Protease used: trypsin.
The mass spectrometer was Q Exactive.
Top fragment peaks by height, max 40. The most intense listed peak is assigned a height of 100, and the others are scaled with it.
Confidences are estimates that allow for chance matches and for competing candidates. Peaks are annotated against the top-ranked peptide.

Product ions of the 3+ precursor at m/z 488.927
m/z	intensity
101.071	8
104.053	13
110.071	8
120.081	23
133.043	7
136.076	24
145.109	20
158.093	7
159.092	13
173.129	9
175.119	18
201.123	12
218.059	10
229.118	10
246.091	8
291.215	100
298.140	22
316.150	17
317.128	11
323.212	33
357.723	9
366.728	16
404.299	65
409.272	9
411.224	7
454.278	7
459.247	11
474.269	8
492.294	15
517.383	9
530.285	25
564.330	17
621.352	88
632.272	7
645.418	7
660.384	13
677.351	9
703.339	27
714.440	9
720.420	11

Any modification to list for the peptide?
Yes. Mods: carbamidomethylation on C10 and an iTRAQ 4-plex tag on K12.

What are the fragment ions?
291.215  y1+
404.299  y2+
564.330  y3+
621.352  y4+
720.420  y5+
229.118  b2+
316.150  b3+
298.140  b3-H2O+
411.224  b4-H2O+
201.123  a2+
218.059  internal GC[Carbamidomethyl]
246.091  internal MN
317.128  internal MNA
104.053  imm(M)
133.043  imm(C(cam))
145.109  cleaved tag

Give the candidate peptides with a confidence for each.
1. IDSLMNAVGC[Carbamidomethyl]LK[iTRAQ4plex], 0.99

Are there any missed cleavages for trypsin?
No site was missed.

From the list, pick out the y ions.
y1, y2, y3, y4 and y5.